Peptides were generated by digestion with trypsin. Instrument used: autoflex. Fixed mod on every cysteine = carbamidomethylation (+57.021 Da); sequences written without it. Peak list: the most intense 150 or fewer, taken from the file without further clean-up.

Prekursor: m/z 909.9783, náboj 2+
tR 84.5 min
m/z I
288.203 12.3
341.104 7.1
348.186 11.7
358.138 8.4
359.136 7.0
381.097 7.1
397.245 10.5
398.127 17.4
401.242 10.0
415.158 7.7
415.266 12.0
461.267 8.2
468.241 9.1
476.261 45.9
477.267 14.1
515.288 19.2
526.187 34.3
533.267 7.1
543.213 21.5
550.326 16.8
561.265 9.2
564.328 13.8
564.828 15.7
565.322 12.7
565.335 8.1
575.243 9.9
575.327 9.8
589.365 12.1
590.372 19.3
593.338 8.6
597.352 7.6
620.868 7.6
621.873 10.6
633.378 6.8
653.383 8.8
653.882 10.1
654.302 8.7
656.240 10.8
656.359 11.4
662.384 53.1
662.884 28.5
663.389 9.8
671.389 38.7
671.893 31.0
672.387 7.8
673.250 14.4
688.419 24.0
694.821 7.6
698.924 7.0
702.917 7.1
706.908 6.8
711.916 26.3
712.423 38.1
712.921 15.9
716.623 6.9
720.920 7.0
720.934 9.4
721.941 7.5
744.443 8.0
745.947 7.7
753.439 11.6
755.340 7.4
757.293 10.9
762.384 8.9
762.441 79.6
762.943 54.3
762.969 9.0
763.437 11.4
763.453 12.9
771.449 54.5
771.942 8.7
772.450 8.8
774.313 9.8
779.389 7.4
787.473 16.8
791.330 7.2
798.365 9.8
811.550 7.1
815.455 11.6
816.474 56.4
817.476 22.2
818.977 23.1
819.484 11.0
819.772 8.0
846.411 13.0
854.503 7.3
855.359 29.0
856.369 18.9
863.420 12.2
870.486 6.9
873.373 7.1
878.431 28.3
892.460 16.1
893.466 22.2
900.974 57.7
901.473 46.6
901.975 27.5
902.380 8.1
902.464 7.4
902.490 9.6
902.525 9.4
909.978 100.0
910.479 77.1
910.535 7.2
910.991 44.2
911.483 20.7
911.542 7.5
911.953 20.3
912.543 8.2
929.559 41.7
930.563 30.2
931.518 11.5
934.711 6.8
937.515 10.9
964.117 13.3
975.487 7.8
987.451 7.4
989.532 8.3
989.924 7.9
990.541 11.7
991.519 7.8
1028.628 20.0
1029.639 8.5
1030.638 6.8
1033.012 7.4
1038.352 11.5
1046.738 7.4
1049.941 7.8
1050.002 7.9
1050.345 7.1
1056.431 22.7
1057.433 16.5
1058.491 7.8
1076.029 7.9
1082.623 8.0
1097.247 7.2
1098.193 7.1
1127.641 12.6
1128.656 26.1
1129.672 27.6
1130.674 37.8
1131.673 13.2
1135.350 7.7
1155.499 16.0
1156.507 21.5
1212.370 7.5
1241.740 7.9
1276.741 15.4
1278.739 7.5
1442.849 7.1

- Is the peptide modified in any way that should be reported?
  None.

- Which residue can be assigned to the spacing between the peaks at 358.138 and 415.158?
  A gap of 57.020 fits glycine (G), residue mass 57.021.

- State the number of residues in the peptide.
  16 amino acid residues.

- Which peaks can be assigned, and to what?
  288.203 y2
341.104 b3-NH3
358.138 b3
398.127 b4-NH3
415.158 b4
476.261 y4
477.267 y4 isotope
526.187 b5-NH3
543.213 b5
575.327 y5
671.389 y6-NH3
672.387 y6-NH3 isotope
673.250 b6-NH3
688.419 y6
774.313 b7-NH3
791.330 b7
816.474 y7
817.476 y7 isotope
873.373 b8-NH3
900.974 prec-H2O++
901.473 prec-H2O++ isotope
901.975 prec-H2O++ 2nd isotope
909.978 prec++
910.479 prec++ isotope
912.543 y8-NH3
929.559 y8
930.563 y8 isotope
1028.628 y9
1029.639 y9 isotope
1030.638 y9 2nd isotope
1129.672 y10
1130.674 y10 isotope
1131.673 y10 2nd isotope
1276.741 y11

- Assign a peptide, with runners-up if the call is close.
  QNDGQFTVIQLVGMLR (near certain, 99%)

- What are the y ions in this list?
  y2, y4, y5, y6, y7, y8, y9, y10 and y11.

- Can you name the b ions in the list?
  b3, b4, b5 and b7.